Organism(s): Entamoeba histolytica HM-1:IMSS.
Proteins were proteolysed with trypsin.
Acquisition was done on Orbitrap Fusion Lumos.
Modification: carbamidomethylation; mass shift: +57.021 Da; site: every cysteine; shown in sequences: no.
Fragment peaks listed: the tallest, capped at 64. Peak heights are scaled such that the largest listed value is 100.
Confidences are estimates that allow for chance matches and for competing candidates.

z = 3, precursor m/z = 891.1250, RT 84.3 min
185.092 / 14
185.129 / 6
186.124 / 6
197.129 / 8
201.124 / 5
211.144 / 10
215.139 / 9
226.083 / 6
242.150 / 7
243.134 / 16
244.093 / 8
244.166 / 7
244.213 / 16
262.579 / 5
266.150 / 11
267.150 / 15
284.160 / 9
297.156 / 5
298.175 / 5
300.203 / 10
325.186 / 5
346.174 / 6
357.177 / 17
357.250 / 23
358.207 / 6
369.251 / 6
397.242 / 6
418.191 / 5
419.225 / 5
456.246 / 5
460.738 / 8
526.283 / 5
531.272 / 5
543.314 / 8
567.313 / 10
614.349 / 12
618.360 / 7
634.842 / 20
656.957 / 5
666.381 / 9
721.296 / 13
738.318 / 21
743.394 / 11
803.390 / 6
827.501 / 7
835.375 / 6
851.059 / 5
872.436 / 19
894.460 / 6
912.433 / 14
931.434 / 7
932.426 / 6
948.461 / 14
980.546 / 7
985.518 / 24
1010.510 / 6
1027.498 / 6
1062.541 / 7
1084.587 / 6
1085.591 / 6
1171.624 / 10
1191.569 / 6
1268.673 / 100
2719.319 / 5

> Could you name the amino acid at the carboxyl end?
Lysine, K.

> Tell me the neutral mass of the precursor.
2670.353 Da, found by subtracting 1.00728 from the m/z and multiplying the difference by 3.

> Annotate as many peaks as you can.
y3 +PIK at 357.250, y5 +GE at 543.314, y6 +A at 614.349, y7 +E at 743.394, y8 +E at 872.436, y9 +I at 985.518, y10 +V at 1084.587, y11 +S at 1171.624, y12 +P at 1268.673, y12++ at 634.842, b6 at 738.318, b7 +P at 835.375, b8 +I at 948.461, y5-NH3 at 526.283, b6-NH3 at 721.296, b8-NH3 at 931.434, a2 at 267.150, internal PS at 185.092, internal VP at 197.129, internal PI at 211.144, internal IE-CO at 215.139, internal EN-H2O at 226.083, internal IE at 243.134, internal EN at 244.093, internal VPS-H2O at 266.150, internal VPS at 284.160, internal NPI at 325.186, internal IEN at 357.177, internal PSVI at 397.242, internal IENV at 456.246, internal PIIEN at 567.313, internal PIIENV at 666.381, y10 M+1 at 1085.591

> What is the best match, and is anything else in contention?
FFQSNNPIIENVPSVIEEAGEPIK, 99%

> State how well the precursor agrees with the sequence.
The computed m/z is 891.1253; the error is therefore -0.3 ppm.